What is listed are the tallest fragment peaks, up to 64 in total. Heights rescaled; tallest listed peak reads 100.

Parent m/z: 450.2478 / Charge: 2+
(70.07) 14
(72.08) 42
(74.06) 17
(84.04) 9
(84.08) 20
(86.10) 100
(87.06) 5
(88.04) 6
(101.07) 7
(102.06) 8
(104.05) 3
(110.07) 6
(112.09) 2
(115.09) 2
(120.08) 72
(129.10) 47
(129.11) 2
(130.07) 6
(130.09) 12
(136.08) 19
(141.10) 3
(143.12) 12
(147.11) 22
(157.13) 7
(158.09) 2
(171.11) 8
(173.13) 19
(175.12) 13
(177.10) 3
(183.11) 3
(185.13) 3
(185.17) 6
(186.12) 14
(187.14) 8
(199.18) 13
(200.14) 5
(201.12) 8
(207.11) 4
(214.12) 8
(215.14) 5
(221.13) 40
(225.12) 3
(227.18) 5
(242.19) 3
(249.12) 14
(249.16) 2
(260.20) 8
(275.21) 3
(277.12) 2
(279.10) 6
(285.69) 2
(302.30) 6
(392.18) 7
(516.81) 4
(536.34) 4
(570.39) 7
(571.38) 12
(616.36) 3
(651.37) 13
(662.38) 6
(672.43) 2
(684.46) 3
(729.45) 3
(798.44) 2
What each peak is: y1 +K 147.11, y2 +L 260.20, y4 +YL 536.34, y5 +D 651.37, y6 +F 798.44, b2 +TF 249.12, y1-H2O 129.10, y1-NH3 130.09, y2-H2O 242.19, a1 74.06, a2 221.13, int LL-CO 199.18, int LL 227.18, int DY 279.10, int DYL 392.18, imm K-NH3 84.08, imm L/I 86.10, imm D 88.04, imm F 120.08, imm Y 136.08
Best candidate: TFDYLLK
P(correct): 98%
Chemical formula: C44H66N8O12 | Monoisotopic mass: 898.4800 Da | Explained intensity: 59% | Backbone bonds with an ion: 5 of 6 | Observed mass: 898.481 Da | Residues the ladder does not order: Y4-L5

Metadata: The digestion used trypsin.